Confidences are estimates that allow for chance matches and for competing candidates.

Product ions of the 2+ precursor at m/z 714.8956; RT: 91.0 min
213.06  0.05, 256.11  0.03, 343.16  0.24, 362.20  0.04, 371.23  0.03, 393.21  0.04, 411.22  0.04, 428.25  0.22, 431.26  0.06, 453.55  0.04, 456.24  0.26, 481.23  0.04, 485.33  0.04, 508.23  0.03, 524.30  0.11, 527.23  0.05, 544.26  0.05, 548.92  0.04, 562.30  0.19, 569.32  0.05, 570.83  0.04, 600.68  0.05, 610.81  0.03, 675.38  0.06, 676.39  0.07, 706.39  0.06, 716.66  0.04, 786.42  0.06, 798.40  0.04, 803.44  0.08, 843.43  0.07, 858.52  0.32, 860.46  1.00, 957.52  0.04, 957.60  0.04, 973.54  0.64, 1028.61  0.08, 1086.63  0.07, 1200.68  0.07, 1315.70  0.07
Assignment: IDNIIGQLMNGLK (prob. 0.99)
Precursor mass error: -2.8 ppm | Precursor neutral mass: 1427.777 Da | Order not fixed by the main ion series: N10-K13
Peaks accounted for: y4 at 431.26, y5 at 562.30, y6 at 675.38, y7 at 803.44, y8 at 860.46, y9 at 973.54, y10 at 1086.63, y11 at 1200.68, y12 at 1315.70, b3 at 343.16, b4 at 456.24, b5 at 569.32, y7-NH3 at 786.42, y8-NH3 at 843.43, a4 at 428.25, parent-NH3 2+ at 706.39

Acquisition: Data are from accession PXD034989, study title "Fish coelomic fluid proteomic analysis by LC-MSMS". Digestion protease: trypsin. Instrument = timsTOF Pro.